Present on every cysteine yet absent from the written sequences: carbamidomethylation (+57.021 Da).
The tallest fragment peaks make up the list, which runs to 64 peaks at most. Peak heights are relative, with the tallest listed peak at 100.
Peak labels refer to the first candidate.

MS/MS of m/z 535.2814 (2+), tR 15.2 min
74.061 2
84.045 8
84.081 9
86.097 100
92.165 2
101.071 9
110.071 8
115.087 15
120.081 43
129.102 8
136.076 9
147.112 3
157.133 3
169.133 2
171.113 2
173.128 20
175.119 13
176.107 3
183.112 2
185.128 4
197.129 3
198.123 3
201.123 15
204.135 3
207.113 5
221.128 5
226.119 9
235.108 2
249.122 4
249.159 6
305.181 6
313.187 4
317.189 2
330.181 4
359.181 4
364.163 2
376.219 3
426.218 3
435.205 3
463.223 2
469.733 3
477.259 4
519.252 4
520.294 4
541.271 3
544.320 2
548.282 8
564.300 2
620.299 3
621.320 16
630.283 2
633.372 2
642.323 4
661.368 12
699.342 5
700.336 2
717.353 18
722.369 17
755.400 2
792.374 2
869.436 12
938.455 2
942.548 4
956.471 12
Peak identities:
74.061 → imm. T
84.081 → imm. K-NH3
86.097 → imm. L/I
120.081 → imm. F
129.102 → y1-H2O
147.112 → y1
173.128 → a2
183.112 → b2-H2O
201.123 → b2
204.135 → y2
207.113 → internal SF-CO
221.128 → internal FT-CO
235.108 → internal SF
249.122 → internal FT
305.181 → y3
330.181 → b3-H2O
376.219 → y4
426.218 → y9-H2O 2+
469.733 → y10-H2O 2+
564.300 → y6
621.320 → y7
722.369 → y8
869.436 → y9
938.455 → y10-H2O
956.471 → y10
Best hit: ISFTGSTATGK (confidence 0.99)
Modified residues: none; Molecular formula: C46H76N12O17; Monoisotopic mass: 1068.5451 Da; Precursor error: +2.9 ppm; Matched intensity: 61%; Bond coverage: 9 of 10; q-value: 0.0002; Source protein: Succinate-semialdehyde dehydrogenase, mitochondrial (Aldh5a1, Q8BWF0); Species: Mus musculus; Stretches of unproven order: S6-T7
Probable second peptide in the scan: APEHIIPQPTQTDR (3+, m/z 534.95): y1 175.119, y4 519.252, b5 548.282, y5 620.299, b6 661.368, y6 717.353

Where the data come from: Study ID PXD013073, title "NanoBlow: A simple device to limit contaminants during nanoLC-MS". organism=Mus musculus. Experimental condition: material: brain tryptic digest; dose: 500 ng peptide injected. The proteins underwent trypsin digestion. MS2 spectra: HCD, acquired on Q Exactive.